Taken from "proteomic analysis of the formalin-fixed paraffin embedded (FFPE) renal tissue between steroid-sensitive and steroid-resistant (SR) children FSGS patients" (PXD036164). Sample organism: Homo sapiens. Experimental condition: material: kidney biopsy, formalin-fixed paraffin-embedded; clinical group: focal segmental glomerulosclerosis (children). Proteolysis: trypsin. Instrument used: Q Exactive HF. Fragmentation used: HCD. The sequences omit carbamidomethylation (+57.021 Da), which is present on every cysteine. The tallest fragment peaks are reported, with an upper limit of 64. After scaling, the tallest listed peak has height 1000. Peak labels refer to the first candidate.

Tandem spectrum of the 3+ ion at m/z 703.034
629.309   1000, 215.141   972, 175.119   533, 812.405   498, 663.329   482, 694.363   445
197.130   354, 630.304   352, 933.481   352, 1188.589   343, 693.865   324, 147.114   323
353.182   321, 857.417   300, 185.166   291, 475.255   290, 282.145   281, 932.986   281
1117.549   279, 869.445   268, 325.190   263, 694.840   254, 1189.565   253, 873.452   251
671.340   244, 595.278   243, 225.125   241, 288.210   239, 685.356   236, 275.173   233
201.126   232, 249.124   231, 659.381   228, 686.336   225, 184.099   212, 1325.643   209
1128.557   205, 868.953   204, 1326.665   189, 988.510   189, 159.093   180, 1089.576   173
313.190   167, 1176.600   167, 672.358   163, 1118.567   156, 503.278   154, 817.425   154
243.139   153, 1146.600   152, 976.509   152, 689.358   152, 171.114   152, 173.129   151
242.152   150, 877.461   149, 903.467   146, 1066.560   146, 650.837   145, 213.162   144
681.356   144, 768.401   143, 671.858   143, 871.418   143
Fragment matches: y1 (147.114); y3 (275.173); y5 (475.255); y10 (988.510); y11 (1117.549); y12 (1188.589); y13 (1325.643); y13(2+) (663.329); y16(2+) (812.405); y17(2+) (868.953); y19(2+) (932.986); b2 (243.139); y2-17 (201.126); b2-18 (225.125); b3-18 (282.145); b4-18 (353.182); b14-18(2+) (694.840); a2 (215.141); IGA internal (242.152); IAQ internal (313.190); y19(2+) iso1 (933.481)
Peptide call: EIGAIAQVHAEN(+0.98)GDLIAEGAK (confidence 90%)
Modifications: deamidation on N12 | Cleavages seen: 10 of 20 | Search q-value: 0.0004 | From protein: Dihydropyrimidinase (DPYS, Q14117) | Observed mass: 2106.080 Da | Order not fixed by the main ion series: E1-I2, G3-A4, A6-V8, N12-I16, A17-E18, G19-A20